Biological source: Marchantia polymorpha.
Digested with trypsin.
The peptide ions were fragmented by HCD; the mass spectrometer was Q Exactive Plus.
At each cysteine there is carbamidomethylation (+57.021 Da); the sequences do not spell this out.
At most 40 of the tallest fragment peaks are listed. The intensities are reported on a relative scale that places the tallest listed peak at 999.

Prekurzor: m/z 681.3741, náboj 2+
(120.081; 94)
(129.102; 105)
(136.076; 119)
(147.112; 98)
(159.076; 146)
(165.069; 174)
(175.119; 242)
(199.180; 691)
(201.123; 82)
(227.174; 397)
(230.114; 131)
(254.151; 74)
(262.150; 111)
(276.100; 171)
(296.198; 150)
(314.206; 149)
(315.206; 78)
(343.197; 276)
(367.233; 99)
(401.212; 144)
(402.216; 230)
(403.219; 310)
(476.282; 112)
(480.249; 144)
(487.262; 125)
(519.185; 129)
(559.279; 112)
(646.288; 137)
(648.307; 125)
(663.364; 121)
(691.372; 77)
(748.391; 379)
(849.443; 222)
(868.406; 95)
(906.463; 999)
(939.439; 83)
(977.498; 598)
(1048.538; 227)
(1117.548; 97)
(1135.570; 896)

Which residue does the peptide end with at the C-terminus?
Arginine, R.

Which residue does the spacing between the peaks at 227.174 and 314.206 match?
The gap is 87.032, which matches serine (S), residue mass 87.032.

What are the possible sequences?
{"ILSAAGTGSQTISR": "very strong"}

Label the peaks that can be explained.
906.463,y9
1135.570,y12
199.180,a2
977.498,y10
227.174,b2
748.391,y7
343.197,internal QTI
175.119,y1
1048.538,y11
849.443,y8
296.198,b3-H2O
314.206,b3
159.076,internal SA
480.249,y10-H2O 2+
230.114,internal QT
559.279,y12-H2O 2+
476.282,y4
262.150,y2
367.233,b4-H2O
1117.548,y12-H2O
201.123,internal LS
691.372,y6